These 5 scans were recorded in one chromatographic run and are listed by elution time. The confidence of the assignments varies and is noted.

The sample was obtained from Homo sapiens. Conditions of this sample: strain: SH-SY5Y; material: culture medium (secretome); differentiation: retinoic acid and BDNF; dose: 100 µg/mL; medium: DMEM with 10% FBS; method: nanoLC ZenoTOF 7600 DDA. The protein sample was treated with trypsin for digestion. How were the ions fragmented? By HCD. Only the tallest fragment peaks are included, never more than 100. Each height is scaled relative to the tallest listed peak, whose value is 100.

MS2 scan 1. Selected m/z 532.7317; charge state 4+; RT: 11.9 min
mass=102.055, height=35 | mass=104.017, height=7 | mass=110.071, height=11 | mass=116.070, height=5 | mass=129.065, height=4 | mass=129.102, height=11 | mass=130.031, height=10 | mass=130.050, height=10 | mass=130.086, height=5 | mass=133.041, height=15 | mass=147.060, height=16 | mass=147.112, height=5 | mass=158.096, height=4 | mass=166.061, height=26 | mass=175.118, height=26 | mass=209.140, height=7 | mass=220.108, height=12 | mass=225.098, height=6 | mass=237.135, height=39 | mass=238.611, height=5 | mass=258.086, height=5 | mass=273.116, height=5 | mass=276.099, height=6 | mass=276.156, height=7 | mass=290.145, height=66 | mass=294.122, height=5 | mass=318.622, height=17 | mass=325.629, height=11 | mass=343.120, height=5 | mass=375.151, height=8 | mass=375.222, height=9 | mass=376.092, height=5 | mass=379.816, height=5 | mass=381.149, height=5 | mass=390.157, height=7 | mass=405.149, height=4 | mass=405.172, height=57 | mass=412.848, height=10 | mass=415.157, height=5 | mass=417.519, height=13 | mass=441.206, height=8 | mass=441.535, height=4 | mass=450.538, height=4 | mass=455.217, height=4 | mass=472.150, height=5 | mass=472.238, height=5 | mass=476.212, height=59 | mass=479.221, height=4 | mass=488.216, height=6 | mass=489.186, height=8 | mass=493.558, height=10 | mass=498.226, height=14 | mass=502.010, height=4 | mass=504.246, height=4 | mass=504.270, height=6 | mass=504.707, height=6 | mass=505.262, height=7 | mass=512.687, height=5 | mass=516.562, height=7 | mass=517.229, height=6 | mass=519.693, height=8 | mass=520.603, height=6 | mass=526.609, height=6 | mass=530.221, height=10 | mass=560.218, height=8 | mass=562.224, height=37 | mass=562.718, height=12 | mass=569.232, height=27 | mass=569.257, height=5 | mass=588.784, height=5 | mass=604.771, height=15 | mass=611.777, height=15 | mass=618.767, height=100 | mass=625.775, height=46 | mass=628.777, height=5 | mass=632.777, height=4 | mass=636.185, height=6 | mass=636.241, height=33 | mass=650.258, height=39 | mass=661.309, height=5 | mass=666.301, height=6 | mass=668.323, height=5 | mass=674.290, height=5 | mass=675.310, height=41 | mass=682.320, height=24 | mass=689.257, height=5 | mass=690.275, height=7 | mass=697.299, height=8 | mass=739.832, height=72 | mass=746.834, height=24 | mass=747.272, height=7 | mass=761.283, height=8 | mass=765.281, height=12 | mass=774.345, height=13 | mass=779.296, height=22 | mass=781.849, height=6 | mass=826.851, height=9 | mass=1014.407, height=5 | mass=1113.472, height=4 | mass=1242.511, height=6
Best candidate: VHKEC[Carbamidomethyl]C[Carbamidomethyl]HGDLLEC[Propionamide]ADDR
Certainty: very likely, 90%
Also possible: n/a
Elemental formula: C84H134N28O31S3
Share of listed intensity explained: 53%
Taxon: Bos taurus
Peak annotations:
ion	m/z
imm E	102.055
imm H	110.071
imm C(cam)	133.041
y1	175.118
a2	209.140
b2	237.135
y4²⁺	238.611
y2-NH3	273.116
y2	290.145
y5²⁺	325.629
b9³⁺	375.151
y6-H2O²⁺	381.149
y6²⁺	390.157
y3	405.172
b10³⁺	412.848
b11³⁺	450.538
y4	476.212
int LEC[Propionamide]A	488.216
b12³⁺	493.558
b8²⁺	504.707
b9²⁺	562.224
b10²⁺	618.767
y5	650.258
b11-H2O²⁺	666.301
b11²⁺	675.310
b12²⁺	739.832
y6-H2O	761.283
y6	779.296
b13²⁺	826.851

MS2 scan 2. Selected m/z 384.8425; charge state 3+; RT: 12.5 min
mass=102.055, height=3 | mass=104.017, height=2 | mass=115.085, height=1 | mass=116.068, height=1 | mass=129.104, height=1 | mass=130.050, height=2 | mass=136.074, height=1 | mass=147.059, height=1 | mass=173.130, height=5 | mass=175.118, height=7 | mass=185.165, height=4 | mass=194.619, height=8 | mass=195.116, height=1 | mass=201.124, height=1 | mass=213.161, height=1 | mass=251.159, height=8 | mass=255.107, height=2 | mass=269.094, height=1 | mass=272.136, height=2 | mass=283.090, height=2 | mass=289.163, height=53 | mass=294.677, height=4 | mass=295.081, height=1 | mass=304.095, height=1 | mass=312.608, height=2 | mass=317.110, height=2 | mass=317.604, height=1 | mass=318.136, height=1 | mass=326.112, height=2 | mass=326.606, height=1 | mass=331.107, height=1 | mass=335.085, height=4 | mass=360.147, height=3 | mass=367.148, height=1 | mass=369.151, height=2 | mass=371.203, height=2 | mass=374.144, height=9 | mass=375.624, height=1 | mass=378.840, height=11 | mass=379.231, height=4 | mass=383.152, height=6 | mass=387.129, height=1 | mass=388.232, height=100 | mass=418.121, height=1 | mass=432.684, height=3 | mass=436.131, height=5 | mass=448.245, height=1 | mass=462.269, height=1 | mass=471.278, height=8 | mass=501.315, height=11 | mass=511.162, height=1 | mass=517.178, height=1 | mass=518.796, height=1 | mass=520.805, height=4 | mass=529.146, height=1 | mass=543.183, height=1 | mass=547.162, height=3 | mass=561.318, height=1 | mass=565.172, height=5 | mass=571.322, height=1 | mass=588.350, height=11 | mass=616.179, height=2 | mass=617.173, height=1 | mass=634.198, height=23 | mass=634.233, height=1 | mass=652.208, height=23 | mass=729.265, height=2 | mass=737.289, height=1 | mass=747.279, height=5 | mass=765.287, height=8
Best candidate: C[Propionamide]C[Carbamidomethyl]TESLVNR
Certainty: very likely, 90%
Also possible: n/a
Elemental formula: C44H77N15O17S2
Share of listed intensity explained: 78%
Peak annotations:
ion	m/z
imm E	102.055
a1	147.059
int SL-CO	173.130
y1	175.118
int LV-CO	185.165
y3²⁺	194.619
int SL	201.124
int LV	213.161
y4²⁺	251.159
y2-NH3	272.136
y2	289.163
y5²⁺	294.677
b2	335.085
y3-NH3	371.203
precursor-H2O³⁺	378.840
y3	388.232
b3-H2O	418.121
b3	436.131
y4	501.315
b4-H2O	547.162
b4	565.172
y5-NH3	571.322
y5	588.350
b5-H2O	634.198
b5	652.208
b6-H2O	747.279
b6	765.287

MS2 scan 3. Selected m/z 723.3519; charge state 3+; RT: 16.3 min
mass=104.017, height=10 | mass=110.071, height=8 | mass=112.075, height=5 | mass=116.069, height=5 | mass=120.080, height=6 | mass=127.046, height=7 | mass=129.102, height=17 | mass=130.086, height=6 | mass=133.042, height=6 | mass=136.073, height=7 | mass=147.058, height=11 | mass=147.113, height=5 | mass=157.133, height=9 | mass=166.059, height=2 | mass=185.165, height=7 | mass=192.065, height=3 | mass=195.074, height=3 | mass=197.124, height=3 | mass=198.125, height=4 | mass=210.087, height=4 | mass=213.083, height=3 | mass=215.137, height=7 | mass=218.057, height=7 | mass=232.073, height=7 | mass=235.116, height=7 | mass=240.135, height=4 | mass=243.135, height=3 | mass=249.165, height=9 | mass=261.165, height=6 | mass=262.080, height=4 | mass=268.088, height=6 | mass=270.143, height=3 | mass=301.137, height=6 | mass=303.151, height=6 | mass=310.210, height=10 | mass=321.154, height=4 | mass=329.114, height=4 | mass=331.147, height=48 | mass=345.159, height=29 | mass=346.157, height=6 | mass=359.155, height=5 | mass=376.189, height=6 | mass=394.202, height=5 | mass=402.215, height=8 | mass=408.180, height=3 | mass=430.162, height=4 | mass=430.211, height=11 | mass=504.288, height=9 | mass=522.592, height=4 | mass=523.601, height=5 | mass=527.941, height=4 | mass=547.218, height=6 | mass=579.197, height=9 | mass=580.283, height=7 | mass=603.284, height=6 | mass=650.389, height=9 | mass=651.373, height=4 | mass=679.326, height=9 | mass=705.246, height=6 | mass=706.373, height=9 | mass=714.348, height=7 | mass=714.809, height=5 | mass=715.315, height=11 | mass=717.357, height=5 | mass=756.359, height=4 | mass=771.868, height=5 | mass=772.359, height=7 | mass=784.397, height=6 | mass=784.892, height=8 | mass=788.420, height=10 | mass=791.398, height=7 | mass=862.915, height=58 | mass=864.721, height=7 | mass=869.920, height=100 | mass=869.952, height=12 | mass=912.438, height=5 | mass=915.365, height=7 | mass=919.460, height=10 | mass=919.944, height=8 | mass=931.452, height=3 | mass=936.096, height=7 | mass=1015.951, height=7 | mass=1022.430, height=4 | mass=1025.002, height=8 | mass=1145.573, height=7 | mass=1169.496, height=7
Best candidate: C[Carbamidomethyl]GLVPVLAENYKTEGESC[Propionamide]K
Certainty: toss-up, 40%
Also possible: n/a
Peak annotations:
ion	m/z
y1-H2O	129.102
y1-NH3	130.086
a1	133.042
imm Y	136.073
y1	147.113
b2	218.057
a3	303.151
y2	321.154
b3	331.147
a4	402.215
b4	430.211
y12²⁺	715.315
precursor-H2O³⁺	717.357
y13²⁺	771.868
y15²⁺	869.920
y16²⁺	919.460

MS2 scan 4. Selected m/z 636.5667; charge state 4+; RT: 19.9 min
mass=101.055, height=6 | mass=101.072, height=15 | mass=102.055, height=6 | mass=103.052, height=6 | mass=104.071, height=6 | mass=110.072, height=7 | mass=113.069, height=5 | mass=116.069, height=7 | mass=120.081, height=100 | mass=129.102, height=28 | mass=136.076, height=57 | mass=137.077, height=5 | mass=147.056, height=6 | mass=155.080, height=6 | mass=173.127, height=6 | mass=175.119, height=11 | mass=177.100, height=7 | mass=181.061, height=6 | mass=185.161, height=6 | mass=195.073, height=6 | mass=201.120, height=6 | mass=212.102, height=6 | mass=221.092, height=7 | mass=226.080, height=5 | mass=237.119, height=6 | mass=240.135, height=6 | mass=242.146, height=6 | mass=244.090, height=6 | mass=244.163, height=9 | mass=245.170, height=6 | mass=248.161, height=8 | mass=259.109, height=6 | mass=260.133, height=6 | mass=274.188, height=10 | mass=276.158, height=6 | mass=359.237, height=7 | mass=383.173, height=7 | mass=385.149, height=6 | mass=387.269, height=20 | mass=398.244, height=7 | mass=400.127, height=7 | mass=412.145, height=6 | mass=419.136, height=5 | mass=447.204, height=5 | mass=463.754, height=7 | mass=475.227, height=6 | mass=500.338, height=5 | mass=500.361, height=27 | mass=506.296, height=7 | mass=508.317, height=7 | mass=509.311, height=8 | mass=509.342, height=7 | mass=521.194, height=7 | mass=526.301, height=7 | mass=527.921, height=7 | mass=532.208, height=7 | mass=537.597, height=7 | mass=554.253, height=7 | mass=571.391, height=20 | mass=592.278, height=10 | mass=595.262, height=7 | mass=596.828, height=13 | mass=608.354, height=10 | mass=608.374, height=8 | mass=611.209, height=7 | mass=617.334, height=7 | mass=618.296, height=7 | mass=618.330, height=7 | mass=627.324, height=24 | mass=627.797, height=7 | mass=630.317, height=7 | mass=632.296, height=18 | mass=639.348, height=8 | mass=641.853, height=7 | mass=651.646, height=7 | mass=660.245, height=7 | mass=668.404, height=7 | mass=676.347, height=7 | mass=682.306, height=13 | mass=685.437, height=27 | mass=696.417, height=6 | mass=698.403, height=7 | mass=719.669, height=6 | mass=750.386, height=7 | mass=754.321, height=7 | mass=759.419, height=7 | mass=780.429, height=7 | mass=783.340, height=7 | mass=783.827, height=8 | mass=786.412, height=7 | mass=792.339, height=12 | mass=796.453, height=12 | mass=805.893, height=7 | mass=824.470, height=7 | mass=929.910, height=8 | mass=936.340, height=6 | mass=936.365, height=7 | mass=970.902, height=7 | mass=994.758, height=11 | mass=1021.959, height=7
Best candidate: unknown

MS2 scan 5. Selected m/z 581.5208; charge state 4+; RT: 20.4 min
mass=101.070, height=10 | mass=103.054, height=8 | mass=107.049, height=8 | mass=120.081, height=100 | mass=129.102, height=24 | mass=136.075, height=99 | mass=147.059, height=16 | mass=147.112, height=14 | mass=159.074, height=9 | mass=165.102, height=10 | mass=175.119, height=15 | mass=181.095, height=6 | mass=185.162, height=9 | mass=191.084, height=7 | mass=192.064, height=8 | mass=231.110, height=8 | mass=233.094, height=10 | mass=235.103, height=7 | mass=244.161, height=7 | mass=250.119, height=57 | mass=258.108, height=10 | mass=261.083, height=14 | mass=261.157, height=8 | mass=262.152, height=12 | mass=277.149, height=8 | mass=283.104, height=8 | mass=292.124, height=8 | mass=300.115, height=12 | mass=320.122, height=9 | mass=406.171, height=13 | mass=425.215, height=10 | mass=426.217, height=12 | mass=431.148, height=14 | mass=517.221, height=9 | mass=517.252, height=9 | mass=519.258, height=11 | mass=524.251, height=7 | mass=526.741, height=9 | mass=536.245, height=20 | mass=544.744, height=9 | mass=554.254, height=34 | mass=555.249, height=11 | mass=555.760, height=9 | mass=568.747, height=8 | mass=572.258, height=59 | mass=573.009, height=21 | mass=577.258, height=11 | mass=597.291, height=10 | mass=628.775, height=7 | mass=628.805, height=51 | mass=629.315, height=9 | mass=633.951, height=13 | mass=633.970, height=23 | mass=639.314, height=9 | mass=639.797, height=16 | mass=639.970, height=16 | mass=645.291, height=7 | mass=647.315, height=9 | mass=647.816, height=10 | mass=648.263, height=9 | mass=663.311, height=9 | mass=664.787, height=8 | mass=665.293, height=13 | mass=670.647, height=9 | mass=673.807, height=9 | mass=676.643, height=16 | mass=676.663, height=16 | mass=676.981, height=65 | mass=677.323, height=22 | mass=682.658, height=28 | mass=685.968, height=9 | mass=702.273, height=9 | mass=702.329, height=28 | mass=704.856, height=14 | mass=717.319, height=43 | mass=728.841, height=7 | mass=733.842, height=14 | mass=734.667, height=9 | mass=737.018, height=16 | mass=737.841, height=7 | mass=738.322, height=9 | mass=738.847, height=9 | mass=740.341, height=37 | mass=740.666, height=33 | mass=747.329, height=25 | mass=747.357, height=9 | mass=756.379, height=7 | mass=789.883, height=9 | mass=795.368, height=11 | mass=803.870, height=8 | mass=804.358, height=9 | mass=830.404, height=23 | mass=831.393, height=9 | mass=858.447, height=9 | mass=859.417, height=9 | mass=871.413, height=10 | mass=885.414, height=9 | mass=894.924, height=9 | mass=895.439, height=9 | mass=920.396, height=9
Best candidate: no peptide assigned